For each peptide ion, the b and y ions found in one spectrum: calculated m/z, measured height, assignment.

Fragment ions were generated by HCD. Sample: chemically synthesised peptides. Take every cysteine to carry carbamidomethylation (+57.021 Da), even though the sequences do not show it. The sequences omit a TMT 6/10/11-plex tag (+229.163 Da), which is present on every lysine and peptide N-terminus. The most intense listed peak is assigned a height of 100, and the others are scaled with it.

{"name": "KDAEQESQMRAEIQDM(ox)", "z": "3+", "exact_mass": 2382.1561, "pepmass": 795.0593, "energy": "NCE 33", "peaks": {"166.053": [29, "y1"],"281.080": [37, "y2"],"294.218": [7, "b1^2"],"351.731": [100, "b2^2"],"387.250": [15, "b3^2"],"409.139": [7, "y3"],"451.771": [37, "b4^2"],"515.800": [29, "b5^2"],"522.223": [3, "y4"],"580.322": [35, "b6^2"],"587.428": [4, "b1"],"623.838": [15, "b7^2"],"687.867": [19, "b8^2"],"753.387": [12, "b9^2"],"831.438": [7, "b10^2"],"866.956": [3, "b11^2"],"902.535": [6, "b4"],"931.478": [41, "b12^2"],"988.020": [21, "b13^2"],"1009.444": [3, "y8"],"1052.049": [22, "b14^2"],"1109.562": [13, "b15^2"],"1137.503": [1, "y9"],"1159.636": [3, "b6"],"1224.535": [3, "y10"],"1353.577": [3, "y11"]}}

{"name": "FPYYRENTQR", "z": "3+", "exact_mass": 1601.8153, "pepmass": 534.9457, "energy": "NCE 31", "peaks": {"175.119": [85, "y1"],"303.178": [10, "y2"],"377.239": [84, "b1"],"402.210": [6, "y6^2"],"404.225": [11, "y3"],"474.291": [9, "b2"],"478.763": [35, "b5^2"],"483.741": [6, "y7^2"],"518.268": [43, "y4"],"543.284": [18, "b6^2"],"600.306": [30, "b7^2"],"613.799": [93, "y9^2"],"637.355": [100, "b3"],"647.311": [54, "y5"],"650.830": [33, "b8^2"],"714.859": [95, "b9^2"],"800.418": [16, "b4"]}}

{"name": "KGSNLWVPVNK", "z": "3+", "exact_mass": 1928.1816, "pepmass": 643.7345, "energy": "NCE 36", "peaks": {"343.724": [18, "y4^2"],"366.244": [2, "b3^2"],"376.276": [9, "y1"],"393.258": [2, "y5^2"],"423.266": [26, "b4^2"],"479.808": [68, "b5^2"],"490.319": [31, "y2"],"572.848": [76, "b6^2"],"587.428": [2, "b1"],"589.387": [13, "y3"],"622.382": [36, "b7^2"],"686.440": [100, "y4"],"785.508": [12, "y5"],"845.525": [6, "b4"],"958.609": [12, "b5"],"971.588": [3, "y6"],"1144.688": [11, "b6"],"1243.756": [8, "b7"]}}

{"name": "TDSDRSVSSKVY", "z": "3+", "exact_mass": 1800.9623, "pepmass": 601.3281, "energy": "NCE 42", "peaks": {"182.081": [10, "y1"],"281.150": [4, "y2"],"331.218": [16, "b1"],"402.706": [26, "b5^2"],"446.245": [90, "b2"],"533.277": [30, "b3"],"539.272": [5, "b8^2"],"577.840": [45, "y8^2"],"582.788": [8, "b9^2"],"638.407": [22, "y3"],"648.304": [100, "b4"],"678.870": [50, "y10^2"],"725.440": [35, "y4"],"736.383": [14, "y11^2"],"812.472": [85, "y5"],"911.540": [19, "y6"],"990.505": [7, "b7"],"998.572": [50, "y7"],"1164.569": [25, "b9"]}}

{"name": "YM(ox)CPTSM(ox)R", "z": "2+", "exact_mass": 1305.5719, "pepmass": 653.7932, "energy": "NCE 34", "peaks": {"175.119": [100, "y1"],"322.154": [8, "y2"],"393.234": [71, "b1"],"409.186": [9, "y3"],"540.269": [31, "b2"],"607.287": [43, "y5"],"700.300": [48, "b3"],"767.317": [13, "y6"],"898.400": [30, "b5"],"914.353": [11, "y7"],"985.432": [23, "b6"],"1132.467": [9, "b7"]}}

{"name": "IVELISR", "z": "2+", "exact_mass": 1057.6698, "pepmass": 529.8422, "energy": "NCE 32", "peaks": {"175.119": [82, "y1"],"262.151": [11, "y2"],"343.254": [53, "b1"],"375.235": [5, "y3"],"442.323": [23, "b2"],"488.319": [53, "y4"],"571.365": [86, "b3"],"617.362": [17, "y5"],"684.449": [100, "b4"],"716.430": [65, "y6"],"797.533": [58, "b5"],"884.565": [33, "b6"]}}